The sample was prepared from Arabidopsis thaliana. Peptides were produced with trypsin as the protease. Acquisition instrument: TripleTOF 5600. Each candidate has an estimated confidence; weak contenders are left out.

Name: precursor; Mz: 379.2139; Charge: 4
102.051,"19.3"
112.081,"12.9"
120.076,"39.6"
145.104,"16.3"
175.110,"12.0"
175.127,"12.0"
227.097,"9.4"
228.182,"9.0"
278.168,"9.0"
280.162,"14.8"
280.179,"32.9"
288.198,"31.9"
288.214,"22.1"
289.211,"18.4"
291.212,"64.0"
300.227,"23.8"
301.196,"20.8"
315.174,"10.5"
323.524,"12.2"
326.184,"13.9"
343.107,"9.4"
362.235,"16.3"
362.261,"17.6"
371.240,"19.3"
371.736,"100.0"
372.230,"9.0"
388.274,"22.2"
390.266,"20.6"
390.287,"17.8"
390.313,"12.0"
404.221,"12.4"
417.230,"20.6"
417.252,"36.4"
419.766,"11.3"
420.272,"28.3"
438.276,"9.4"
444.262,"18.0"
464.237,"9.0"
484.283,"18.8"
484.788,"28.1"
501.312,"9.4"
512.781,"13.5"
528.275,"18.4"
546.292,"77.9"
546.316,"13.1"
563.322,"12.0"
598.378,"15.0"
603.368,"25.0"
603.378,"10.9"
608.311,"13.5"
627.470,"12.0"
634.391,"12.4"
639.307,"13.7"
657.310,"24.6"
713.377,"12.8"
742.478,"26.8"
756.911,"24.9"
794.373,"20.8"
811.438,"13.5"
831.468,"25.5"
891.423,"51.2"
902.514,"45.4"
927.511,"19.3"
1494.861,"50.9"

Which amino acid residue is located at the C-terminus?
Arginine (R)

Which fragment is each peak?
[(288.20, "y_2"), (417.25, "y_3"), (546.29, "y_4"), (742.48, "b_4"), (371.74, "b_4(2+)"), (420.27, "b_5(2+)"), (484.79, "b_6(2+)"), (528.28, "y_4-H2O"), (657.31, "y_5-H2O")]

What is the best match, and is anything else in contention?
{"(+144.10)-K(+144.10)PIDPEEELR": "95%"}

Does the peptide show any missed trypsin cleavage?
It has none.

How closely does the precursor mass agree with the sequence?
Error in ppm: -8.3 (calculated m/z 379.2171).

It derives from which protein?
Dynamin-2A (DRP2A, Q9SE83), residues 722 to 731 (other genes whose proteins hold it: 4).

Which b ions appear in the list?
b4, b5 and b6.